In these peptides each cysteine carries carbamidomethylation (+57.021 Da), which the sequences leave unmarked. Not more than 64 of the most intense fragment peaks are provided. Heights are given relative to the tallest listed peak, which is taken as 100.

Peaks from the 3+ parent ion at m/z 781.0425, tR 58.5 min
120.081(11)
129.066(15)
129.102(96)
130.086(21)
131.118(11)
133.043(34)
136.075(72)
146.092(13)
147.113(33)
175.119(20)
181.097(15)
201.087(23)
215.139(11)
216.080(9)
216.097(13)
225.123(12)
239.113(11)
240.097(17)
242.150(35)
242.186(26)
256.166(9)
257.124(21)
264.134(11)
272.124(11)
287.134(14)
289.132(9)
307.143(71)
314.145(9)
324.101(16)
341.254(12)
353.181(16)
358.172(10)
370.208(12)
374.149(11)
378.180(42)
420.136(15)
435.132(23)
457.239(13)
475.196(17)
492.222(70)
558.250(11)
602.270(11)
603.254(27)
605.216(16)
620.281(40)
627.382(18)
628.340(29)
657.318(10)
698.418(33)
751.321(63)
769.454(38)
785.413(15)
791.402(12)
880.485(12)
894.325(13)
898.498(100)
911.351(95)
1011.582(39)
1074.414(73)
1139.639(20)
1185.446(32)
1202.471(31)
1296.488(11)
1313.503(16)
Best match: IKVSQAAAELQQYCMQNACK
Probability: 0.99
Share of listed intensity explained: 80% | Source protein: Guanine nucleotide-binding protein G(I)/G(S)/G(O) subunit gamma-10 (GNG10, P50151) | Order taken from the database: I1-K2, S4-A6
Ions assigned: 129.102 = y1-H2O, 130.086 = y1-NH3, 133.043 = imm. C(cam), 136.075 = imm. Y, 147.113 = y1, 201.087 = int AE, 216.097 = int SQ, 242.150 = int LQ, 242.186 = b2, 257.124 = int QQ, 272.124 = int AAE, 287.134 = int SQA, 289.132 = y2-H2O, 307.143 = y2, 314.145 = int QNA, 324.101 = int YC, 341.254 = b3, 358.172 = int SQAA, 370.208 = int LQQ, 374.149 = int MQN, 378.180 = y3, 420.136 = int CMQ, 475.196 = y4-NH3, 492.222 = y4, 603.254 = y5-NH3, 620.281 = y5, 627.382 = b6, 698.418 = b7, 751.321 = y6, 769.454 = b8, 880.485 = b9-H2O, 894.325 = y7-NH3, 898.498 = b9, 911.351 = y7, 1011.582 = b10, 1074.414 = y8, 1139.639 = b11, 1185.446 = y9-NH3, 1202.471 = y9, 1313.503 = y10-NH3

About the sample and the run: The sample is from Homo sapiens. The sample: clinical group: histologically normal; time: adult; material: rectum; extract: basic reversed-phase peptide fractionation; method: basic reversed-phase fractionation, LTQ Orbitrap Elite; fraction: 15. The sample was digested using trypsin. The technique used to fragment the peptides was HCD.